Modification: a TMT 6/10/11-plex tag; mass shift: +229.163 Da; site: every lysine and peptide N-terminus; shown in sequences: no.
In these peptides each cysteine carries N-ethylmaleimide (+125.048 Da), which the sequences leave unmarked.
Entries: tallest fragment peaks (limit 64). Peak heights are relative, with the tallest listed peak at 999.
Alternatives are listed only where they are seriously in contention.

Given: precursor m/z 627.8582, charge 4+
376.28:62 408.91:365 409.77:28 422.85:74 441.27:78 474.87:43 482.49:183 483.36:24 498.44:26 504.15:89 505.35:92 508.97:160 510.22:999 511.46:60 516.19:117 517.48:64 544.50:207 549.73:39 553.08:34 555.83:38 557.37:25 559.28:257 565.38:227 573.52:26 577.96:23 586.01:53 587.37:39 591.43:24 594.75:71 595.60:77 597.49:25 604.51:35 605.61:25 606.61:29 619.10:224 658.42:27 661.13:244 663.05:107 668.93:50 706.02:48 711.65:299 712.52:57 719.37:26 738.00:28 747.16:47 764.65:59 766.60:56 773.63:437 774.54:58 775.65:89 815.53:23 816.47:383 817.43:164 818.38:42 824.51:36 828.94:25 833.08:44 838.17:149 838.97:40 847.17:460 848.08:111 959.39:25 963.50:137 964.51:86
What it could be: {"ILMADADGATKFPDVEK": "99%"}
Modifications: only the fixed ones
Formula: C104[13C]12H189N22[15N]3O33S
Intensity explained: 54%
Backbone bonds with an ion: 12 of 16
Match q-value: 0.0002
Protein's organism: Mus musculus
Peak annotations: y1 at 376.28, y2 at 505.35, y3 at 604.51, y4 at 719.37, y5 at 816.47, y5²⁺ at 408.91, y6 at 963.50, y6²⁺ at 482.49, y7²⁺ at 661.13, y8²⁺ at 711.65, y10²⁺ at 775.65, y11²⁺ at 833.08, b4 at 658.42, b7 at 959.39, b8²⁺ at 508.97, b9²⁺ at 544.50, b12²⁺ at 847.17, b12-H2O²⁺ at 838.17, a3 at 559.28, b11²⁺ or b5 at 773.63, y5 13C at 817.43, y6 13C at 964.51

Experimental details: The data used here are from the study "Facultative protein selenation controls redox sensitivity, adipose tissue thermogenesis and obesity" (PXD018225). The sample was taken from Mus musculus. For digestion, trypsin was used. Acquired on LTQ Orbitrap Velos with CID. Fragment masses are of low resolution, good to about 0.5 m/z.